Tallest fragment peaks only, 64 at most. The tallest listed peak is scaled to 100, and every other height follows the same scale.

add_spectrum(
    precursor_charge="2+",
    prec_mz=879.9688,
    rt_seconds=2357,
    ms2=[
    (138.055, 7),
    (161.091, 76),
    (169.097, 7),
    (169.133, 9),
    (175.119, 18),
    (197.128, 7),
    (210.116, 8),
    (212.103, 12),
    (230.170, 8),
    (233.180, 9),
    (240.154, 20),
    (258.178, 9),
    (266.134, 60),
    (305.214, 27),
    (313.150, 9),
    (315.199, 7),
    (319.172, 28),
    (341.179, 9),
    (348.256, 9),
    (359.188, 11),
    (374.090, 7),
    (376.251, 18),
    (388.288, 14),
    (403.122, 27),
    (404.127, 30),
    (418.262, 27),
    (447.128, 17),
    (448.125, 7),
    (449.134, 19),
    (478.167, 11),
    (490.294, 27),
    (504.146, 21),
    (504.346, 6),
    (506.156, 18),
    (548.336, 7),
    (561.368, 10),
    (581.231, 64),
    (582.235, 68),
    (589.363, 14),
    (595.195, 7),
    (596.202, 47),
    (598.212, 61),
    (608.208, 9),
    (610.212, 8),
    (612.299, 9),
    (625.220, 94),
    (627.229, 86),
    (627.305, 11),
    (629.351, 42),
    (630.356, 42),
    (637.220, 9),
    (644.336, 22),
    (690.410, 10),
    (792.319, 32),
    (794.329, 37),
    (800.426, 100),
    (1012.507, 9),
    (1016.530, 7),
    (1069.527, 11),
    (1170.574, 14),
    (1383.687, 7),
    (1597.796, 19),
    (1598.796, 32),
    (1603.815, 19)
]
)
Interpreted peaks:
- y1 +R, 175.119
- y3 +GS, 319.172
- y6 +PVE, 644.336
- y8 +GV, 800.426
- y10 +PD, 1012.507
- y11 +G, 1069.527
- y12 +T, 1170.574
- y14 +NV, 1383.687
- b1 +[TMTpro]-A, 376.251
- b2 +N, 490.294
- b3 +V, 589.363
- b4 +T, 690.410
- b8, 1016.530
- y6-17, 627.305
- a1, 348.256
- a3, 561.368
- cleaved tag, 305.214
Peptide candidates:
* [TMTpro]-ANVTGPDGVPVEGSR (almost certain)
Formula: C68[13C]7H124N20[15N]2O26
Calculated monoisotopic mass: 1757.9233 Da
Share of listed intensity explained: 23%
Protein: Y-box-binding protein 3 (YBX3, P16989)
Organism: Homo sapiens
Termini: one end was not made by the enzyme

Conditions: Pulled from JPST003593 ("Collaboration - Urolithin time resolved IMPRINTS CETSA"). Material from Homo sapiens was analysed. Time-resolved IMPRINTS-CETSA was used to profile changes in protein thermal stability and abundance in HEK293 cells treated with urolithin. Cells from three biological replicates treated with DMSO or urolithin for 30 min, 2 h, 6 h and 12 h were heated and multiplexed with TMT16 labels, and each multiplex was fractionated before LC-MS. Sample details: strain: HEK293; material: cells; fraction: 2. The protease used was trypsin. Instrument = Q Exactive; fragmentation = HCD.